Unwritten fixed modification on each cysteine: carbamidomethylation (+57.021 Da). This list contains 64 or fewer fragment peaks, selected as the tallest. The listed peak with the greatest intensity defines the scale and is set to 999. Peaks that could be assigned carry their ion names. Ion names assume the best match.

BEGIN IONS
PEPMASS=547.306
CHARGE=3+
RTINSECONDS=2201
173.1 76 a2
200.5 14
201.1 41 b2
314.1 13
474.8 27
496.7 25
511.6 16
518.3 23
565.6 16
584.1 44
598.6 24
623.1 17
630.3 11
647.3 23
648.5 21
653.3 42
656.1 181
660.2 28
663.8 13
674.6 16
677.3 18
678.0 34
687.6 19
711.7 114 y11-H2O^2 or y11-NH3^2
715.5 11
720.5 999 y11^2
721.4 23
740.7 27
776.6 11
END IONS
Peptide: SLFMLKELNNKFR
ID confidence: 50%
Could also be: PVVAPTLSVVQTEGSR (confidence 15%); something unlisted (confidence 35%)
The evidence is split between these peptides.

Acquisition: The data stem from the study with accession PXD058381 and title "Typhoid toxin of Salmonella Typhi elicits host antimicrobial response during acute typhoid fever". Organism: Homo sapiens. Conditions of this sample: material: blood plasma, immunodepleted of 14 abundant proteins. The enzyme used for digestion was trypsin. Instrument and fragmentation method: LTQ Orbitrap Elite, CID. Low-resolution MS/MS; allow 0.5 m/z on fragment masses.